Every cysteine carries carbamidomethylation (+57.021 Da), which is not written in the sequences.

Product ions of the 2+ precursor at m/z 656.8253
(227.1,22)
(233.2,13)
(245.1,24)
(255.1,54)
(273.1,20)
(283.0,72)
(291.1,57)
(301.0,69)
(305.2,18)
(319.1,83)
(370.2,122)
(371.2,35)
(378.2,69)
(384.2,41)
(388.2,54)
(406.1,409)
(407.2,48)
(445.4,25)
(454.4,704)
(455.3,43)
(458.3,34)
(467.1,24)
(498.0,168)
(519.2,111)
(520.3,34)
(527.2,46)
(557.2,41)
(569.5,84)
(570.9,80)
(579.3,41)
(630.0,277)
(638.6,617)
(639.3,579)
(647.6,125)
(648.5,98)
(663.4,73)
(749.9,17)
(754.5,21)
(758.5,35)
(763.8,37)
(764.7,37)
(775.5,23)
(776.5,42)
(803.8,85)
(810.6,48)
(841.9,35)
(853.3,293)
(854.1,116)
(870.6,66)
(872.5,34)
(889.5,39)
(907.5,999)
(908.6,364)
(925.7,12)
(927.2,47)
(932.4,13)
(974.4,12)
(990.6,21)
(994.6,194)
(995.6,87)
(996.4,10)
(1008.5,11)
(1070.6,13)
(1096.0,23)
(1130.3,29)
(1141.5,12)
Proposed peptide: [Acetyl]-EFSPFGSITSAK - 55%
Matched peaks: 291.1 = a2 | 301.0 = b2-18 | 305.2 = y3 | 319.1 = b2 | 378.2 = a3 | 406.1 = b3 | 407.2 = b3 isotope | 454.4 = y9^2+ | 498.0 = y10^2+ | 519.2 = y5 | 520.3 = y5 isotope | 663.4 = y7 | 907.5 = y9 | 908.6 = y9 isotope | 990.6 = b9-18 | 994.6 = y10 | 995.6 = y10 isotope | 1008.5 = b9

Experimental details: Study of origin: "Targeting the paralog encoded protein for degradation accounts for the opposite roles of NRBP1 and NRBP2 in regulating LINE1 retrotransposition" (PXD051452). Taxonomy: Homo sapiens. Proteins were proteolysed with trypsin. MS2 resolution: low (0.5 m/z tolerance).